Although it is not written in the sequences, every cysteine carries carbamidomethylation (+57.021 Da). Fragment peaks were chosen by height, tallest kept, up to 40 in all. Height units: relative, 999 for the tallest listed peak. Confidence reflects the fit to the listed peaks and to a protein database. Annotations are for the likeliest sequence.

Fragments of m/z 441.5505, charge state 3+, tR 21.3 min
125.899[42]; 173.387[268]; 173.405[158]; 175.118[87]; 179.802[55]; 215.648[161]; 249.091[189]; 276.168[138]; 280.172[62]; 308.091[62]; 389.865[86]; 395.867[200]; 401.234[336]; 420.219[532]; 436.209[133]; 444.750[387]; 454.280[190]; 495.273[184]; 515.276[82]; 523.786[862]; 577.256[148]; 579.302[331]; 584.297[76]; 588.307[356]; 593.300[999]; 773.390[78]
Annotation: y(1) +R (175.118) | y(3)++ +VR (215.648) | y(4)++ +E (280.172) | y(6)++ +IE (401.234) | y(7)++ +S (444.750) | y(8)++ +T (495.273) | y(9)++ +G (523.786) | y(10)++ +E (588.307) | y(9)-NH3++ (515.276) | y(10)-H2O++ (579.302) | a(2) (249.091) | prec-CH4SO+++ (420.219)
ID: M(ox)EGTSIEEVRR
P(correct): 99%
Error: +0.0 ppm
Share of listed intensity explained: 58%
Measured neutral mass: 1321.630 Da

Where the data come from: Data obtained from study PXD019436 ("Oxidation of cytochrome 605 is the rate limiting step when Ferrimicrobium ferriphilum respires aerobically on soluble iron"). Sample organism: Ferrimicrobium acidiphilum DSM 19497. Sample conditions: run type: fraction series; strain: DSM 19497; material: cells; fraction: basic reverse phase fraction 03. Proteins were cut into peptides with trypsin. The mass spectrometer used was Orbitrap Fusion, with HCD as the fragmentation method.